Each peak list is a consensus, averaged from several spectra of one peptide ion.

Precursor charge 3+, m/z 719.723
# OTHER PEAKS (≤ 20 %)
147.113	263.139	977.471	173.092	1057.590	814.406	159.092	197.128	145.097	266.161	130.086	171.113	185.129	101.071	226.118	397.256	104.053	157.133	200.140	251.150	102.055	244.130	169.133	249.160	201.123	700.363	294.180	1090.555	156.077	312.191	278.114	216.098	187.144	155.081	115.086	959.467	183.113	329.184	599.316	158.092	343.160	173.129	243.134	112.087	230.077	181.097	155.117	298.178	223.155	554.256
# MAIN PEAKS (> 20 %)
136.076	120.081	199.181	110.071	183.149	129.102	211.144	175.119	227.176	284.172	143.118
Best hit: TADKPLTINLLYNTSDLHK
Conf.: high, 99%
Lower-ranked matches: none in contention
Calculated mass: 2156.1477 Da
Bond coverage: 9 of 18
From protein: Periplasmic oligopeptide-binding protein OppA (oppA, P23843)
Protein positions: 380-398
Protein's organism: Escherichia coli
Matched peaks: 136.076 Y immonium | 110.071 H immonium | 129.102 y1-H2O | 284.172 y2 | 147.113 y1 | 977.471 y8 | 173.092 b2 | 814.406 y7 | 145.097 a2 | 266.161 y2-H2O | 130.086 y1-NH3 | 397.256 y3 | 700.363 y6 | 294.180 int. PLT-H2O | 1090.555 y9 | 312.191 int. PLT | 155.081 b2-H2O | 959.467 y8-H2O | 329.184 int. TIN | 599.316 y5

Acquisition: The specimen is from Escherichia coli. Precursors were fragmented using HCD.